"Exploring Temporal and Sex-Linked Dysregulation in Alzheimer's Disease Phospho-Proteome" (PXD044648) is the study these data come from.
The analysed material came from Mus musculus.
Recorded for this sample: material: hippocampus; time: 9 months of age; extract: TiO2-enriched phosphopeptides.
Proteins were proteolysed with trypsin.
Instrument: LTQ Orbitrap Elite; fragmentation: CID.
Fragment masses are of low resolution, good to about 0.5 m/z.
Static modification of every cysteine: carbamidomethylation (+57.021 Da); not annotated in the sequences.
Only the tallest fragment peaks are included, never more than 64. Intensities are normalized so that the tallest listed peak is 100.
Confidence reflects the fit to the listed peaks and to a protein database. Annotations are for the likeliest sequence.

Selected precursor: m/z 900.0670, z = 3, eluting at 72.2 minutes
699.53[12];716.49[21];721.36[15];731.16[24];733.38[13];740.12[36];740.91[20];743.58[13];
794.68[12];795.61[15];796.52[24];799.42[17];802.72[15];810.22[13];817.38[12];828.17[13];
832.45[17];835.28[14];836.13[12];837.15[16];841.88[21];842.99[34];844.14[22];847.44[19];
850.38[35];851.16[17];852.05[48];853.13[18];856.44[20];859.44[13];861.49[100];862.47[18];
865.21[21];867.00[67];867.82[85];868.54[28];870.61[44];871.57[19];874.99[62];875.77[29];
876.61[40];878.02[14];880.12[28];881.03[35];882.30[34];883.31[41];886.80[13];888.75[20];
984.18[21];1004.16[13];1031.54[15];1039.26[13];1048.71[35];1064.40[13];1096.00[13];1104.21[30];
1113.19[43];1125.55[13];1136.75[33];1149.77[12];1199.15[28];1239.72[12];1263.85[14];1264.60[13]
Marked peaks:
y6: 716.49
y12^2: 740.12
y16^2: 984.18
y17^2: 1048.71
y18^2: 1113.19
y21^2: 1263.85
y21^3: 842.99
y22^3: 876.61
b8: 861.49
y15-H3PO4^2 or y22-H2O^3: 870.61
precursor-H3PO4^3: 867.82
b8 iso1: 862.47
Ranking: {"ATETAEEEDDQPLS[Phospho]LSWPTNTRK": "45%", "ATETAEEEDDQPLSLS[Phospho]WPTNTRK": "30%", "ATETAEEEDDQPLSLSWPT[Phospho]NTRK": "5%", "ATETAEEEDDQPLSLSWPTNT[Phospho]RK": "5%"}
The site of the modification is ambiguous.
From protein: Sodium/potassium/calcium exchanger 2 (Slc24a2, Q8BUN9) | Location: 452-474 | Precursor neutral mass: 2697.179 Da